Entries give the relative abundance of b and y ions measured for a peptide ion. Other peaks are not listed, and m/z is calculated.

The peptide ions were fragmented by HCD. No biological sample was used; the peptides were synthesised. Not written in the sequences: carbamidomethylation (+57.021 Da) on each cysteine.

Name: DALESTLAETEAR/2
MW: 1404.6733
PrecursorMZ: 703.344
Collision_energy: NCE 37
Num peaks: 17
175.119 25 y1
187.071 73 b2
246.156 44 y2
300.155 42 b3
375.199 8 y3
429.198 15 b4
476.246 36 y4
489.249 1 y9²⁺
516.230 1 b5
605.289 33 y5
617.278 1 b6
676.326 91 y6
789.410 49 y7
890.458 39 y8
977.490 100 y9
1106.532 56 y10
1219.616 5 y11

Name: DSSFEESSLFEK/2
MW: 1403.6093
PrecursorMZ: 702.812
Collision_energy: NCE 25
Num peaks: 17
147.113 31 y1
203.066 25 b2
276.155 16 y2
290.098 17 b3
423.224 29 y3
437.167 8 b4
536.308 12 y4
558.266 23 y9²⁺
566.209 12 b5
601.782 14 y10²⁺
623.340 25 y5
645.298 13 y11²⁺
710.372 52 y6
839.415 87 y7
968.457 100 y8
1115.526 38 y9
1202.558 20 y10

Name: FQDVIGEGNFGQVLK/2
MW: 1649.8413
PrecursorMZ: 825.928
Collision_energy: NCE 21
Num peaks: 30
147.113 11 y1
260.197 13 y2
276.134 40 b2
359.265 8 y3
391.161 39 b3
487.324 3 y4
490.230 59 b4
544.345 10 y5
581.317 2 y11²⁺
603.314 40 b5
630.851 1 y12²⁺
660.335 6 b6
688.364 2 y13²⁺
691.414 6 y6
752.394 4 y14²⁺
789.378 14 b7
805.457 6 y7
846.399 3 b8
862.478 34 y8
960.442 3 b9
991.521 13 y9
1048.542 100 y10
1107.510 3 b10
1161.626 50 y11
1164.532 1 b11
1260.695 8 y12
1292.591 3 b12
1375.722 24 y13
1391.659 4 b13
1504.743 4 b14

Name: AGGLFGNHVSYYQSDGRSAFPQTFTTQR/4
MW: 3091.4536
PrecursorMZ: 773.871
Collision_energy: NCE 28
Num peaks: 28
129.066 13 b2
175.119 41 y1
186.087 34 b3
299.171 25 b4
404.225 11 y3
446.240 8 b5
489.754 21 y8²⁺
505.273 30 y4
652.341 37 y5
748.884 48 y13²⁺
753.389 56 y6
780.373 8 y20³⁺
806.397 31 y14²⁺
826.060 10 y21³⁺
849.913 100 y15²⁺
853.432 17 b9
881.448 23 y7
905.419 39 b17²⁺
913.943 39 y16²⁺
940.464 31 b10
978.500 26 y8
984.453 17 b19²⁺
995.474 22 y17²⁺
1057.988 38 b20²⁺
1103.527 25 b11
1120.522 32 y19²⁺
1238.586 11 y21²⁺
1266.590 10 b12

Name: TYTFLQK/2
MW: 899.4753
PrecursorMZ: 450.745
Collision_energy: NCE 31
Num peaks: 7
147.113 28 y1
265.118 23 b2
275.171 19 y2
388.255 18 y3
535.324 17 y4
636.372 100 y5
799.435 13 y6

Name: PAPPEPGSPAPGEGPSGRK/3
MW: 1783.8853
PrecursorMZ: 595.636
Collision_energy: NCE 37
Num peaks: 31
147.113 3 y1
169.097 27 b2
266.150 4 b3
272.664 12 y5²⁺
301.174 17 y6²⁺
360.235 5 y3
363.203 2 b4
365.696 4 y7²⁺
394.206 6 y8²⁺
442.733 100 y9²⁺
447.267 10 y4
492.245 17 b5
526.778 8 y11²⁺
544.320 31 y5
570.294 2 y12²⁺
601.342 59 y6
646.320 4 b7
647.331 28 y14²⁺
711.852 2 y15²⁺
730.384 16 y7
733.352 73 b8
760.379 5 y16²⁺
787.406 46 y8
808.905 17 y17²⁺
884.458 75 y9
901.441 6 b10
955.496 7 y10
1052.548 13 y11
1139.580 2 y12
1196.602 2 y13
1293.655 8 y14

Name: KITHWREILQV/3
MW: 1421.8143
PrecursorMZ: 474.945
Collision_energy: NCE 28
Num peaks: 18
118.086 19 y1
240.650 1 b4²⁺
242.186 1 b2
246.145 4 y2
333.690 1 b5²⁺
343.234 1 b3
359.229 1 y3
411.740 1 b6²⁺
476.262 7 b7²⁺
480.293 2 b4
532.804 45 b8²⁺
589.346 100 b9²⁺
591.325 1 y9²⁺
653.375 59 b10²⁺
666.372 1 b5
951.516 1 b7
1064.600 2 b8
1177.684 1 b9

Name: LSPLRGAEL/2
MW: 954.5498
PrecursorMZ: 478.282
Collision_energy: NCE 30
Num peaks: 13
132.102 12 y1
201.123 19 b2
261.145 1 y2
378.224 100 y7²⁺
412.735 1 b8²⁺
421.740 5 y8²⁺
545.304 6 y5
567.361 1 b5
658.388 11 y6
695.420 2 b7
755.441 87 y7
824.462 7 b8
842.473 17 y8

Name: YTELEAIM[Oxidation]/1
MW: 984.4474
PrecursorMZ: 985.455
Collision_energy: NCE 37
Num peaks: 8
166.053 100 y1
265.118 38 b2
279.137 41 y2
350.174 4 y3
394.161 39 b3
507.245 10 b4
636.288 3 b5
707.325 1 b6